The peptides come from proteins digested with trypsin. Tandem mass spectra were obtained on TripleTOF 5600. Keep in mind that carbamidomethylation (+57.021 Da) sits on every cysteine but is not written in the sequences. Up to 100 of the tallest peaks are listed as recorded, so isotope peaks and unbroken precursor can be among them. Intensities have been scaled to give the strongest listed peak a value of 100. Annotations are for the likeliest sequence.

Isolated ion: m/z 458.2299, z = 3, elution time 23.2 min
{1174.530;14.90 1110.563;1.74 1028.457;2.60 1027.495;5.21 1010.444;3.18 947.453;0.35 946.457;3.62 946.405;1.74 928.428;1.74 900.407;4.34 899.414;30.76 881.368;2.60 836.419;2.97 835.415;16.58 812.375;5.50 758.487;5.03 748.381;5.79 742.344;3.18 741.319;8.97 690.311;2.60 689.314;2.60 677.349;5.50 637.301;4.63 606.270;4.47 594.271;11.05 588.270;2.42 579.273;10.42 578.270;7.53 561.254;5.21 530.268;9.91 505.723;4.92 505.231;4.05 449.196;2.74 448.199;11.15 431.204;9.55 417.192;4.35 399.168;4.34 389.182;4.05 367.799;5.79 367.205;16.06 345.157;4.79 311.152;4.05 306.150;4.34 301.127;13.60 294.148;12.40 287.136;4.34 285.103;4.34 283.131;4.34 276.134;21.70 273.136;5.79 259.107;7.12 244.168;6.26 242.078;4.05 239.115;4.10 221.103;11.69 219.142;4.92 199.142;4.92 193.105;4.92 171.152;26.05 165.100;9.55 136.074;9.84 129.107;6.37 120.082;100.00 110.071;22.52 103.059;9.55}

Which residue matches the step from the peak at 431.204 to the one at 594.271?
That is a gap of 163.067, so it matches tyrosine (Y) (residue mass 163.063).

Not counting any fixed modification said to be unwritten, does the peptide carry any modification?
Yes. To report: oxidation on M10.

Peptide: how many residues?
Length: 11 residues.

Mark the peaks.
mz,ion
294.148,y2
431.204,y3
594.271,y4
812.375,y6
899.414,y7
1174.530,y9
637.301,y10^2+
199.142,b2
367.205,y3-CH4SO
530.268,y4-CH4SO
748.381,y6-CH4SO
1010.444,y8-NH3
505.231,y8-H2O^2+
505.723,y8-NH3^2+
171.152,a2
273.136,internal YH-CO
276.134,internal FQ
285.103,internal HM(ox)
287.136,internal QSA
301.127,internal YH
448.199,internal FYH
110.071,immonium H
120.082,immonium F
136.074,immonium Y

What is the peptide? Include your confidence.
VVFQSAFYHM(ox)K, 99%